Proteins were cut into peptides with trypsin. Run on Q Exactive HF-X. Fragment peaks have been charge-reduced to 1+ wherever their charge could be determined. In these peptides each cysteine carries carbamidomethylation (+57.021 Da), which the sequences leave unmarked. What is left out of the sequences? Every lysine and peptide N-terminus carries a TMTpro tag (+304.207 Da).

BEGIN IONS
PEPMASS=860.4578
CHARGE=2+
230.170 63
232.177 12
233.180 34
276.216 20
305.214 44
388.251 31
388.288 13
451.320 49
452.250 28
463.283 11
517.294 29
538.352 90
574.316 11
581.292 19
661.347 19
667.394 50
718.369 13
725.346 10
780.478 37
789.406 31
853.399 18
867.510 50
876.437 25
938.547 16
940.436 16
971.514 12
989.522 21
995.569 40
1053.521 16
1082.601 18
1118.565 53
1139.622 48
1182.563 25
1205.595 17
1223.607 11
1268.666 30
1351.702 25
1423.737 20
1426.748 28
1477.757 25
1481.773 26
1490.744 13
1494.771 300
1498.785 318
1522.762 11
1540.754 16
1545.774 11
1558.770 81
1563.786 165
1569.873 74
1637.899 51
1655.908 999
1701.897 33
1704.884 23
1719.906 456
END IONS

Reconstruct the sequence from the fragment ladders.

A neutral mass of 1718.901 Da follows from the precursor at m/z 860.4578 with charge 2+.

y series, reading in from the C-terminus, initial value water plus a proton (19.018):
y1 451.320: +432.302 = K(+304.21)
y2 538.352: +87.032 = S
y3 667.394: +129.042 = E
y4 780.478: +113.084 = L/I
y5 867.510: +87.032 = S
y6 938.547: +71.037 = A
y7 995.569: +57.022 = G
y8 1082.601: +87.032 = S
y9 1139.622: +57.021 = G
y10 1268.666: +129.044 = E
The last y ion falls 451.24 short of MH+, which corresponds to M(+15.99) with the terminal +304.21

From a start of one proton (1.007), the b ions read from the N-terminal end:
b1 452.250: +451.243 = M(+15.99) with the terminal +304.21
b2 581.292: +129.042 = E
b4 725.346: +144.054 = possibly G + S
b? 853.399: +128.053 = possibly Q, or A + G
b? 940.436: +87.037 = S
b? 1053.521: +113.085 = L/I
b? 1182.563: +129.042 = E
How far from the last b ion to MH+ minus water? 519.33 = possibly K(+304.21) + S

Matched to M(+15.99)EGSGASLESK, 1718.901 Da calc. The masses do not tell L from I, so that choice is not read from the ladders.

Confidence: almost certain, 99%
Peak labels:
intact tag: 305.214
y1: 451.320
b1: 452.250
b2-CH4SO: 517.294
y2: 538.352
b3-CH4SO: 574.316
b2: 581.292
b4-CH4SO: 661.347
y3: 667.394
b5-CH4SO: 718.369
b4: 725.346
y4: 780.478
b6-CH4SO: 789.406
b6: 853.399
y5: 867.510
b7-CH4SO: 876.437
y6: 938.547
b7: 940.436
b8-CH4SO: 989.522
y7: 995.569
b8: 1053.521
y8: 1082.601
b9-CH4SO: 1118.565
y9: 1139.622
b9: 1182.563
b10-CH4SO: 1205.595
y10: 1268.666
prec: 1719.906